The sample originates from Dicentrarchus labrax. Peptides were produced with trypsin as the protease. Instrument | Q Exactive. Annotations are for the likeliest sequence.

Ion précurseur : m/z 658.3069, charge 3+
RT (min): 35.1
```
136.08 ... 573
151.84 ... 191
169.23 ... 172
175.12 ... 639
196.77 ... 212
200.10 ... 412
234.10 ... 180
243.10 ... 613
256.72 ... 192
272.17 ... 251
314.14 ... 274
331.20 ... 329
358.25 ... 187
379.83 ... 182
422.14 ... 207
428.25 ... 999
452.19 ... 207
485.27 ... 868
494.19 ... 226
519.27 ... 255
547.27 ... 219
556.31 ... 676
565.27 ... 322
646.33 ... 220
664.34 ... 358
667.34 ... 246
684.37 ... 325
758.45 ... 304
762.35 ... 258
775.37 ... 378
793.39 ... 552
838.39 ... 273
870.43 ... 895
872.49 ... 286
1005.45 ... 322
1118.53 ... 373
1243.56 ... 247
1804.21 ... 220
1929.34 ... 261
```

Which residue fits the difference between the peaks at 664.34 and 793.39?
With a residue mass of 129.04, glutamate (E) matches the gap of 129.05.

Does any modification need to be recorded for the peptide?
Yes, report oxidation on M9.

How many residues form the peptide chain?
Length: 18 residues.

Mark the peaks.
331.20 → y(3)+ +PSK
428.25 → y(4)+ +P
485.27 → y(5)+ +G
556.31 → y(6)+ +A
684.37 → y(7)+ +Q
870.43 → y(9)+ +GE
452.19 → b(4)+
565.27 → b(5)+ +I
664.34 → b(6)+ +V
793.39 → b(7)+ +E
667.34 → y(7)-NH3+
547.27 → b(5)-H2O+
646.33 → b(6)-H2O+
775.37 → b(7)-H2O+
200.10 → int. QA
136.08 → immonium Y

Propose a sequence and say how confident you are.
EQHGIVEYM[Oxidation]GEQAGPPSK (0.99)

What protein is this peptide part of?
Protein disulfide-isomerase A4 (PDIA4, E6ZII6), residues 269 to 286.

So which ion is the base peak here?
m/z 428.25 is due to y(4)+, that is, the last 4 residues (PPSK), charge 1+.